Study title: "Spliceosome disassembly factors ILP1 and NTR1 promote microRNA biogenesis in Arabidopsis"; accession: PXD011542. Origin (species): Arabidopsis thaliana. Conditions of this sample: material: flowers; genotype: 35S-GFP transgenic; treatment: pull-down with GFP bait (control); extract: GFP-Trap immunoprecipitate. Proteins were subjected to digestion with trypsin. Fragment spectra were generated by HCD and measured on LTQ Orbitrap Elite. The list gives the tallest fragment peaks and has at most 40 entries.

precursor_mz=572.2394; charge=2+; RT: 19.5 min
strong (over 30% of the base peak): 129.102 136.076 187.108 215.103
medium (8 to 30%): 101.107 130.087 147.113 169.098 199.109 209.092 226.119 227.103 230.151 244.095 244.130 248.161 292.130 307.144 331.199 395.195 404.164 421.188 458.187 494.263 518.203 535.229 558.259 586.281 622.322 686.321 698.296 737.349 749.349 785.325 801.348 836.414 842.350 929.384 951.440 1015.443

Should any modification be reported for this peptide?
Yes. Modification list: carbamidomethylation on C9.

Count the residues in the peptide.
It has 10 residues.

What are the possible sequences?
VDSGSYNNC[+57.0215]K (confidence 99%)

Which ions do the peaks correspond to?
y1-18 (129.10), a2 (187.11), imm. Y (136.08), b2 (215.10), y2 (307.14), y1 (147.11), y3 (421.19), y4 (535.23), imm. K (101.11), y5 (698.30), y1-17 (130.09), y3-17 (404.16), y4-17 (518.20), y7 (842.35), y8 (929.38), y6 (785.33)

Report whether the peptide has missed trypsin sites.
No missed sites.

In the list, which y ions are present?
y1, y2, y3, y4, y5, y6, y7 and y8.

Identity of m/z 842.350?
What appears at m/z 842.350 is y7, namely the last 7 residues (GSYNNCK), charge 1+.